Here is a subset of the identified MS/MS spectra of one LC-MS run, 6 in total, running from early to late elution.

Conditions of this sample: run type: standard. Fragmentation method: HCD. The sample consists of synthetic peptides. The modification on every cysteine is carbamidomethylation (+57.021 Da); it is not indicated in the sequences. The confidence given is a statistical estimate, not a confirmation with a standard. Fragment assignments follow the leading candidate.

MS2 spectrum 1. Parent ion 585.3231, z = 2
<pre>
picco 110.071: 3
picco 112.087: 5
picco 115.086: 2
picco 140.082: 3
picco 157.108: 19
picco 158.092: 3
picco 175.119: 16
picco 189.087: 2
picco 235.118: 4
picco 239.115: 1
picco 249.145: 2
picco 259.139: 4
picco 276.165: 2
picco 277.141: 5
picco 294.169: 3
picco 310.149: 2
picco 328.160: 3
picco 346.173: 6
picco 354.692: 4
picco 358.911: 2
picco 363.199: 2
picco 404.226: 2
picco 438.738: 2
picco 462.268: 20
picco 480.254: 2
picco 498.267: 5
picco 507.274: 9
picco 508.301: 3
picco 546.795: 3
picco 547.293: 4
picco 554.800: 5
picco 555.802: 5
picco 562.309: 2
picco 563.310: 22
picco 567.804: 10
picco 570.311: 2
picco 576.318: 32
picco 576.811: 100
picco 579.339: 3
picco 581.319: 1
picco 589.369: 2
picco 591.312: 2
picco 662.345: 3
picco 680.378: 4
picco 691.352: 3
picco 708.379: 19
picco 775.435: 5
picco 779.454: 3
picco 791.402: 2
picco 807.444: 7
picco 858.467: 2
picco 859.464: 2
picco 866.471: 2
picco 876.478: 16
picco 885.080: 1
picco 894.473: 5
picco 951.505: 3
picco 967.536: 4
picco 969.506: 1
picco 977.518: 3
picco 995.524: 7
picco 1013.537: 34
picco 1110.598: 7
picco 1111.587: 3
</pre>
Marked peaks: 175.119 y1 +R, 276.165 y2 +T, 363.199 y3 +S, 462.268 y4 +V, 591.312 y5 +E, 662.345 y6 +A, 775.435 y7 +L, 876.478 y8 +T, 438.738 y8^2, 1013.537 y9 +H, 507.274 y9^2, 294.169 b2 +RH, 508.301 b4 +TL, 579.339 b5 +A, 708.379 b6 +E, 354.692 b6^2, 807.444 b7 +V, 404.226 b7^2, 894.473 b8 +S, 995.524 b9 +T, 498.267 b9^2, 157.108 y1-18, 158.092 y1-17, 259.139 y2-17, 346.173 y3-17, 858.467 y8-18, 859.464 y8-17, 277.141 b2-17, 562.309 b5-17, 691.352 b6-17, 977.518 b9-18, 779.454 a7, 967.536 a9, 576.318 p-18^2, 576.811 p-17^2, 189.087 internal-ST, 239.115 internal-HT, 110.071 imm H, 112.087 imm R-17
Assignment: RHTLAEVSTR (near certain, 99%)

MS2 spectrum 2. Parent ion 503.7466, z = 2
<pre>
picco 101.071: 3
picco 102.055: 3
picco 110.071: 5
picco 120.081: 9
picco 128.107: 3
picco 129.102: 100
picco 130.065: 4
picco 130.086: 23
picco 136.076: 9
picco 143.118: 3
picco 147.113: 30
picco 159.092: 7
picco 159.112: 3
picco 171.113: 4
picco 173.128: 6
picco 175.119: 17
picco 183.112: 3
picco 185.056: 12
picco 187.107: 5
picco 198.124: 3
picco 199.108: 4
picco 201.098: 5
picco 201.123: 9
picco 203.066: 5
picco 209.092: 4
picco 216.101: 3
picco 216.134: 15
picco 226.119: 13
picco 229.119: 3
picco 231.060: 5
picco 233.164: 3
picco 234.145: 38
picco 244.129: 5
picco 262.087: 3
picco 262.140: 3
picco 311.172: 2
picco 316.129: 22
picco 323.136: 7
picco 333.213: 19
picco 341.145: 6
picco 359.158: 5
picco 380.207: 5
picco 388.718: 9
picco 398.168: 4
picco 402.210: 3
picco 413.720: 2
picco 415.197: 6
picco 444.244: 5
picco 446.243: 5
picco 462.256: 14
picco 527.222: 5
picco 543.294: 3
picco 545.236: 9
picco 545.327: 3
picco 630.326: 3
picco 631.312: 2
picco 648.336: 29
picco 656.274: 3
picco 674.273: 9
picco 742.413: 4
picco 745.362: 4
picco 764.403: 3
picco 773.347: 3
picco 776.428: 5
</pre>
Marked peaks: 147.113 y1 +K, 234.145 y2 +S, 333.213 y3 +V, 462.256 y4 +E, 648.336 y5 +W, 776.428 y6 +K, 388.718 y6^2, 231.060 b2 +DD, 359.158 b3 +K, 545.236 b4 +W, 674.273 b5 +E, 773.347 b6 +V, 129.102 y1-18, 130.086 y1-17, 216.134 y2-18, 444.244 y4-18, 630.326 y5-18, 631.312 y5-17, 380.207 y6-17^2, 341.145 b3-18, 527.222 b4-18, 656.274 b5-18, 203.066 a2, 159.112 internal-VS-28, 187.107 internal-VS, 201.123 internal-EV-28, 229.119 internal-EV, 244.129 internal-DK, 316.129 internal-WE, 415.197 internal-WEV, 543.294 internal-KWEV, 102.055 imm E, 159.092 imm W
Assignment: DDKWEVSK (near certain, 99%)

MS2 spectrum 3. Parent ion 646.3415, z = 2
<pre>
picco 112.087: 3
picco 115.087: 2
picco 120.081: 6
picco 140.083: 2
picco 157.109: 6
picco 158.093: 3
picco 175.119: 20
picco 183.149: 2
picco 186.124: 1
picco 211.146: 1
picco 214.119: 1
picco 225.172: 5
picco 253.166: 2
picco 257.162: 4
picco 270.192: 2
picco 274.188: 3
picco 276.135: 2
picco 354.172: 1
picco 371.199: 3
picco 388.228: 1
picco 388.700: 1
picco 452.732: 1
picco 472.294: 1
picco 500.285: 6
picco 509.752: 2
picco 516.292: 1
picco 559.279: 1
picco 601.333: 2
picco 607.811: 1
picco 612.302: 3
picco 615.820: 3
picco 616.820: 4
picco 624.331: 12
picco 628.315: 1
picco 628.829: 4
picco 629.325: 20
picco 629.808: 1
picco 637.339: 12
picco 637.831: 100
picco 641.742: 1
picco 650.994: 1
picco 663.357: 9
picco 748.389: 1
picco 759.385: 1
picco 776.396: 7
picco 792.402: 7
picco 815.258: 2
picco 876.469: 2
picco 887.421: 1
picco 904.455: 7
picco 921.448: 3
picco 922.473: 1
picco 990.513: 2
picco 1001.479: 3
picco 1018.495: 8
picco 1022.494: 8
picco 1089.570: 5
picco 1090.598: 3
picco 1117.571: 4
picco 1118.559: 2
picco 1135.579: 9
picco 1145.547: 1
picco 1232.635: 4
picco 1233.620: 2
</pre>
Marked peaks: 175.119 y1 +R, 274.188 y2 +V, 388.228 y3 +N, 516.292 y4 +Q, 663.357 y5 +F, 792.402 y6 +E, 921.448 y7 +E, 1022.494 y8 +T, 1135.579 y9 +L, 270.192 b2 +RL, 500.285 b4 +TE, 629.325 b5 +E, 776.396 b6 +F, 388.700 b6^2, 904.455 b7 +Q, 452.732 b7^2, 1018.495 b8 +N, 509.752 b8^2, 1117.571 b9 +V, 559.279 b9^2, 157.109 y1-18, 158.093 y1-17, 257.162 y2-17, 371.199 y3-17, 1118.559 y9-17, 253.166 b2-17, 612.302 b5-17, 887.421 b7-17, 1001.479 b8-17, 601.333 a5, 1089.570 a9, 637.339 p-18^2, 637.831 p-17^2, 186.124 internal-NV-28, 214.119 internal-NV, 276.135 internal-FQ, 112.087 imm R-17, 120.081 imm F
Assignment: RLTEEFQNVR (near certain, 99%)

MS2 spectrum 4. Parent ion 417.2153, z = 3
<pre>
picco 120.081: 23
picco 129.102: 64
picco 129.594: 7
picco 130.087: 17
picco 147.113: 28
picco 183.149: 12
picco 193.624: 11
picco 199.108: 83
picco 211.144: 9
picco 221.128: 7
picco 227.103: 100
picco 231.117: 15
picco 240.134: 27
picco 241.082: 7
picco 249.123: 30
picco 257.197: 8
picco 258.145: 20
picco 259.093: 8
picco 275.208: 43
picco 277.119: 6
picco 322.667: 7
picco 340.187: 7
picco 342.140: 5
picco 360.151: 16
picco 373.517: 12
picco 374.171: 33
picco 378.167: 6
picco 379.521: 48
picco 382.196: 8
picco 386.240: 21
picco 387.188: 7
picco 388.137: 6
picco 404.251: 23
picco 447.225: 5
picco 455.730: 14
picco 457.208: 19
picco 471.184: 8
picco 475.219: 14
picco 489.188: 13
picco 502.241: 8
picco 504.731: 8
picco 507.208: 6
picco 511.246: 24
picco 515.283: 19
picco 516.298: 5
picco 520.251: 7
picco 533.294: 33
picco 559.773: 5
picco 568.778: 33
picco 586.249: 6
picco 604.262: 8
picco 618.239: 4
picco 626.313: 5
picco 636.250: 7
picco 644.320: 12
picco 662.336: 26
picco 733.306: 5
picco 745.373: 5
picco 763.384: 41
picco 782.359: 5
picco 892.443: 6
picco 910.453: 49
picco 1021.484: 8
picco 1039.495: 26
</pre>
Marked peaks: 147.113 y1 +K, 275.208 y2 +K, 404.251 y3 +E, 533.294 y4 +E, 662.336 y5 +E, 763.384 y6 +T, 382.196 y6^2, 910.453 y7 +F, 455.730 y7^2, 1039.495 y8 +E, 520.251 y8^2, 568.778 y9^2 +P, 379.521 y9^3, 211.144 b2 +LP, 340.187 b3 +E, 129.102 y1-18, 130.087 y1-17, 257.197 y2-18, 129.594 y2-17^2, 386.240 y3-18, 193.624 y3-18^2, 515.283 y4-18, 258.145 y4-18^2, 644.320 y5-18, 322.667 y5-18^2, 745.373 y6-18, 892.443 y7-18, 1021.484 y8-18, 511.246 y8-18^2, 559.773 y9-18^2, 183.149 a2, 199.108 internal-PE-28, 221.128 internal-FT-28, 227.103 internal-PE, 241.082 internal-EE-18, 249.123 internal-FT, 259.093 internal-EE, 277.119 internal-EF, 374.171 internal-PEF, 378.167 internal-EFT, 387.188 internal-EEK, 388.137 internal-EEE, 475.219 internal-PEFT, 507.208 internal-EFTE, 604.262 internal-PEFTE, 733.306 internal-PEFTEE, 120.081 imm F
Assignment: LPEFTEEEKK (near certain, 99%)

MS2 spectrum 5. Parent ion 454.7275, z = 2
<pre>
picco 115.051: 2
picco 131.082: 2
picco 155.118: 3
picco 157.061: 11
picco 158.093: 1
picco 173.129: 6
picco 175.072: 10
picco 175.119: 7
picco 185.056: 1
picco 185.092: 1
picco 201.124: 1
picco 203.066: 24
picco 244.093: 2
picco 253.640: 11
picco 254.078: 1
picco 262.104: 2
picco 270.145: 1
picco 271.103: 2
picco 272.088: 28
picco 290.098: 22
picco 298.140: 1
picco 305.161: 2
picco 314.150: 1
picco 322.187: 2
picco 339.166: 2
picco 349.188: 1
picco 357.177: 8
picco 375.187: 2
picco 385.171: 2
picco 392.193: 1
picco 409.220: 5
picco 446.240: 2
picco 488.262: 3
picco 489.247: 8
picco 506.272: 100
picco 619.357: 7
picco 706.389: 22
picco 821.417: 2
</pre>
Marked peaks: 175.119 y1 +R, 322.187 y2 +F, 409.220 y3 +S, 506.272 y4 +P, 253.640 y4^2, 619.357 y5 +L, 706.389 y6 +S, 821.417 y7 +D, 203.066 b2 +SD, 290.098 b3 +S, 158.093 y1-17, 305.161 y2-17, 392.193 y3-17, 488.262 y4-18, 489.247 y4-17, 185.056 b2-18, 272.088 b3-18, 385.171 b4-18, 175.072 a2, 262.104 a3, 173.129 internal-SL-28, 185.092 internal-PS, 201.124 internal-SL
Assignment: SDSLPSFR (near certain, 99%)

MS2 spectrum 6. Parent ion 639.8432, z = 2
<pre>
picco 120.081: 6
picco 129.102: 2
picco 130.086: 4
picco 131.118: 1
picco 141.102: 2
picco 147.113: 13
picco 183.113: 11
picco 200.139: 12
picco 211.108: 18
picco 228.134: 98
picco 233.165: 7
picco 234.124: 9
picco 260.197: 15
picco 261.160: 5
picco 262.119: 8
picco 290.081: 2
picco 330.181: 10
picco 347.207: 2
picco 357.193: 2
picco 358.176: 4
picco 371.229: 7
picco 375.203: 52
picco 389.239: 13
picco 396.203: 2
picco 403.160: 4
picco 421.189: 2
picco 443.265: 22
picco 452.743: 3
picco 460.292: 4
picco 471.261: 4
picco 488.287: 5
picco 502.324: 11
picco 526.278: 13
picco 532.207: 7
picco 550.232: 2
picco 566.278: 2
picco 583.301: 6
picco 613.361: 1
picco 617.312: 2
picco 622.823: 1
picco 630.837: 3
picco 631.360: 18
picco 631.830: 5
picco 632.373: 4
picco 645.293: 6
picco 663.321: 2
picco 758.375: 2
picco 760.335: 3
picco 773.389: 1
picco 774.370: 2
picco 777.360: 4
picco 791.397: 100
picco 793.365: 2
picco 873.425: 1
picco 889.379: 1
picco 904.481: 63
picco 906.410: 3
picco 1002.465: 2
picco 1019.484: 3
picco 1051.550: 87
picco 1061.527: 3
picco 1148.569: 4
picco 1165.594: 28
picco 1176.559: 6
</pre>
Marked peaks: 147.113 y1 +K, 260.197 y2 +I, 389.239 y3 +E, 502.324 y4 +I, 631.360 y5 +E, 791.397 y6 +C, 396.203 y6^2, 904.481 y7 +L, 452.743 y7^2, 1051.550 y8 +F, 526.278 y8^2, 1165.594 y9 +N, 583.301 y9^2, 228.134 b2 +IN, 375.203 b3 +F, 488.287 b4 +L, 777.360 b6 +CE, 1019.484 b8 +IE, 129.102 y1-18, 130.086 y1-17, 371.229 y3-18, 613.361 y5-18, 773.389 y6-18, 774.370 y6-17, 1148.569 y9-17, 211.108 b2-17, 357.193 b3-18, 358.176 b3-17, 471.261 b4-17, 760.335 b6-17, 873.425 b7-17, 1002.465 b8-17, 200.139 a2, 347.207 a3, 460.292 a4, 630.837 p-18^2, 233.165 internal-FL-28, 234.124 internal-NF-28, 261.160 internal-FL, 262.119 internal-NF, 290.081 internal-CE, 421.189 internal-FLC, 532.207 internal-CEIE, 550.232 internal-FLCE, 120.081 imm F
Assignment: INFLCEIEIK (near certain, 99%)